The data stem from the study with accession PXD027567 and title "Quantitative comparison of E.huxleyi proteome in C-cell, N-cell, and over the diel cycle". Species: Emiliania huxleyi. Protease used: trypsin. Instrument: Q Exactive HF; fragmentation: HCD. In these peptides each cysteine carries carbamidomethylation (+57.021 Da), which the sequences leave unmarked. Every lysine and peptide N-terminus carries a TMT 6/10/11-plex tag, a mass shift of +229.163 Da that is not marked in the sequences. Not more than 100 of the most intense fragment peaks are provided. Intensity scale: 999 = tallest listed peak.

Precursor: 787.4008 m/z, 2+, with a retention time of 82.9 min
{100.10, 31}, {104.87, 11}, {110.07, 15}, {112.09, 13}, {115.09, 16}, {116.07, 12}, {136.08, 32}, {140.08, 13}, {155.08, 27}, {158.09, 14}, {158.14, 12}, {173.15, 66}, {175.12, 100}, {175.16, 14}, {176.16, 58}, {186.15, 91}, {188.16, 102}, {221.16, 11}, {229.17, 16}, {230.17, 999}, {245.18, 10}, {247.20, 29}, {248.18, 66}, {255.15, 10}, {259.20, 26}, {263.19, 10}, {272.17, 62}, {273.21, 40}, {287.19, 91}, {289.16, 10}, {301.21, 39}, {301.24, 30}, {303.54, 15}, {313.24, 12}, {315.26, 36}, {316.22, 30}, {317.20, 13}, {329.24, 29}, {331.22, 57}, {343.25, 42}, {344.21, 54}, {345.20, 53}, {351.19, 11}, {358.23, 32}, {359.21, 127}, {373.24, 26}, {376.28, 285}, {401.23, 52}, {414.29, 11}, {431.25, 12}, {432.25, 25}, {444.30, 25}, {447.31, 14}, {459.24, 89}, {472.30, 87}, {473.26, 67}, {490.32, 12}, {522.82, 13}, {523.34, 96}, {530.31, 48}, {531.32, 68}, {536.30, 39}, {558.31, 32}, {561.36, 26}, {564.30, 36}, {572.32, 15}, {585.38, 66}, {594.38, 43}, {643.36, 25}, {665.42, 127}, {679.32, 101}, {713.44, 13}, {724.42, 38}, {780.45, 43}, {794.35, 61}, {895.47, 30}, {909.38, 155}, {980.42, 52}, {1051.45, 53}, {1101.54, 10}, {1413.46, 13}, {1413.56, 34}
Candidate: GGGYDDDAAFK
Est. probability: 99%
Also possible: n/a
Modified residues: only the fixed ones; Monoisotopic mass: 1572.7826 Da; Explained intensity: 54%; From protein: S1 motif domain-containing protein (EMIHUDRAFT_436544, R1C2D2); Residues: 271-281; Species: Emiliania huxleyi; Residues the ladder does not order: none
Ions assigned: 230.17 -> whole tag, 376.28 -> y1, 909.38 -> b7, 665.42 -> y4, 679.32 -> b5, 523.34 -> y2, 287.19 -> b1, 794.35 -> b6, 344.21 -> b2, 1051.45 -> b9, 980.42 -> b8, 401.23 -> b3, 594.38 -> y3, 780.45 -> y5, 536.30 -> a4, 564.30 -> b4, 136.08 -> Y immonium, 895.47 -> y6, 316.22 -> a2, 259.20 -> a1, 373.24 -> a3